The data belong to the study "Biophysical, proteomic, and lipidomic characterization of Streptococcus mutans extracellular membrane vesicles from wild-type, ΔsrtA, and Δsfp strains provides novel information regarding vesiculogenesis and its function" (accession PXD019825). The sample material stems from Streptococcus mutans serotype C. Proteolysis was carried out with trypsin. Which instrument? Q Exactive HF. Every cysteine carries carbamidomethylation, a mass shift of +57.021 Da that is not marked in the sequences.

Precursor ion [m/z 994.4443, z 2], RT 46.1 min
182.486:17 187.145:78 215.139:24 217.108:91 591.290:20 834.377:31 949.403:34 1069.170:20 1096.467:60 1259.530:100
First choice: TINGNTQYFDQDGCQVK
ID confidence: high, 90%
Chemical formula: C83H126N24O31S
Calculated monoisotopic mass: 1986.8742 Da
Backbone bonds with an ion: 6 of 16
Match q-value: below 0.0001
Protein match: dextransucrase (gtfD, M4JBW6)
Protein's organism: Streptococcus mutans
Order not shown by the fragments: T1-I2, N3-Q7, Q11-D12, G13-K17
Fragment ions: {"y10": 1259.530, "a2": 187.145, "y9": 1096.467, "y8": 949.403, "y7": 834.377, "b2": 215.139, "y5": 591.290}